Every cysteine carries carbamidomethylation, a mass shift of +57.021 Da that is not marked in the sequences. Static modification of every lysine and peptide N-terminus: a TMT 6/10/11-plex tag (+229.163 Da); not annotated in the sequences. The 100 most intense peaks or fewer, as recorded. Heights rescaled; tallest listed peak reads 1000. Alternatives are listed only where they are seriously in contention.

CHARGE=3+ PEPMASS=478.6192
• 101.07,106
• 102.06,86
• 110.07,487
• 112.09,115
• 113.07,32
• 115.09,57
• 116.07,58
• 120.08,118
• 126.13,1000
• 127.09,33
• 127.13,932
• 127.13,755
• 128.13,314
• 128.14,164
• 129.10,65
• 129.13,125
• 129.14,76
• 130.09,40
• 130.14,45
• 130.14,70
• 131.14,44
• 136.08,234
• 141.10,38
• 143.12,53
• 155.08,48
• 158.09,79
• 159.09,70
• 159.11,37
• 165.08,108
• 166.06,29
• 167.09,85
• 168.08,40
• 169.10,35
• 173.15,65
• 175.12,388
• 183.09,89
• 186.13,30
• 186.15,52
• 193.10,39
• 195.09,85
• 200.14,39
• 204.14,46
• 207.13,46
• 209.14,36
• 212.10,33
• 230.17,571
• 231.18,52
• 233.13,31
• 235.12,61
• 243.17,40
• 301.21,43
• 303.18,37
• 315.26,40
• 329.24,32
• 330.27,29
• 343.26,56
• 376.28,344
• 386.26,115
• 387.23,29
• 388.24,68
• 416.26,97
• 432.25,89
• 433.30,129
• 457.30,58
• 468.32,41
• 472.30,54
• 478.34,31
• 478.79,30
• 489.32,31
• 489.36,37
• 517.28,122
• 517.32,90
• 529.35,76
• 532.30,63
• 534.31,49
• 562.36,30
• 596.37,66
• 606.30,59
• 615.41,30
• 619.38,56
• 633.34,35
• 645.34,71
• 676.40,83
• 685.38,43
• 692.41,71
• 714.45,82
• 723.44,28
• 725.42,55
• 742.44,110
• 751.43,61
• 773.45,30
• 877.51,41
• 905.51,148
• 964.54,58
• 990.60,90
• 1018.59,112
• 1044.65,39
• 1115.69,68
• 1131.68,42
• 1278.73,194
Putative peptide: VRQEYILQR (prob. 99%)
Modifications: only the fixed ones | Precursor error: +0.3 ppm | Share of listed intensity explained: 58% | Bonds covered: 7 of 8
Ions assigned: 101.07 imm. Q, 102.06 imm. E, 112.09 imm. R-NH3, 126.13 reporter ion, 127.13 reporter ion, 127.13 reporter ion, 128.13 reporter ion, 128.14 reporter ion, 129.13 reporter ion, 129.14 reporter ion, 130.14 reporter ion, 130.14 reporter ion, 131.14 reporter ion, 136.08 imm. Y, 158.09 y1-NH3, 175.12 y1, 230.17 cleaved tag, 231.18 cleaved tag 13C, 243.17 b2++, 303.18 y2, 329.24 b1, 416.26 y3, 468.32 b2-NH3, 529.35 y4, 596.37 b3-NH3, 692.41 y5, 714.45 a4, 725.42 b4-NH3, 742.44 b4, 877.51 a5, 905.51 b5, 990.60 a6, 1018.59 b6, 1131.68 b7

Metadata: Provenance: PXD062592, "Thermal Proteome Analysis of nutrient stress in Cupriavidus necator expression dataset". The sample derives from Cupriavidus necator H16. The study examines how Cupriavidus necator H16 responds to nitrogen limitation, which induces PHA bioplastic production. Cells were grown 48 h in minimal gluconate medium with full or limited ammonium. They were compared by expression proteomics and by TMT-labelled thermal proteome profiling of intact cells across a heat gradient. Recorded for this sample: strain: H16; material: cells. For digestion, trypsin was used. The experiment used Q Exactive as its mass spectrometer. Peaks come from MaxQuant's processed lists, in which most multiply charged fragments are given as 1+.